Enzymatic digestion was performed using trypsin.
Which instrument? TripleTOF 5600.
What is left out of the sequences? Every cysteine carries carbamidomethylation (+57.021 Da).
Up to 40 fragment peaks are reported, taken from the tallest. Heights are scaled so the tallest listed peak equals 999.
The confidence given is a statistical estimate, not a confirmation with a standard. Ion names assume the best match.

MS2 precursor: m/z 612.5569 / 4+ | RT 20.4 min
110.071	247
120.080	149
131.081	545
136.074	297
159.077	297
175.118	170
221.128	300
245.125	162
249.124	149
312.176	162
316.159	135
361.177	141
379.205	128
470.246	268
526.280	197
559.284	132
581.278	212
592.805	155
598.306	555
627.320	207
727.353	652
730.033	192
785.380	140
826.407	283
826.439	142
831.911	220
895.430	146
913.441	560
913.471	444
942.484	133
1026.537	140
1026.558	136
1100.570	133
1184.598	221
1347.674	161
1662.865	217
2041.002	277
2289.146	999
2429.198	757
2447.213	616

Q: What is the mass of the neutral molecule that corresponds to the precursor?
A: 2446.198 Da, obtained as 4 × (m/z − 1.00728).

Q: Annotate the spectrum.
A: [(175.118, "y1 +R"), (312.176, "y2 +H"), (470.246, "y4 +GT"), (598.306, "y5 +Q"), (727.353, "y6 +E"), (826.407, "y7 +V"), (913.441, "y8 +S"), (1026.537, "y9 +L"), (1184.598, "y11 +GT"), (592.805, "y11++"), (1347.674, "y12 +Y"), (831.911, "y15++ +PFA"), (2041.002, "y19"), (730.033, "y20+++ +F"), (2289.146, "y21 +T"), (159.077, "b2 +SA"), (785.380, "b8"), (1100.570, "b11 +PFA"), (581.278, "y5-NH3"), (895.430, "y8-H2O"), (559.284, "b6-H2O"), (131.081, "a2"), (2447.213, "parent"), (221.128, "internal-TF-CO"), (249.124, "internal-TF"), (379.205, "internal-AVHA"), (110.071, "Imm-H"), (120.080, "Imm-F"), (136.074, "Imm-Y")]

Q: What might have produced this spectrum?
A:
#1 SATFAVHAPFAYGTLSVEQGTHR	firm, 99%

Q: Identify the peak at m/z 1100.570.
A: m/z 1100.570, ion b11, the first 11 residues (SATFAVHAPFA), charge 1+.

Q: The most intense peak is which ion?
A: The annotation at m/z 2289.146 is y21, which stands for the last 21 residues (TFAVHAPFAYGTLSVEQGTHR), charge 1+.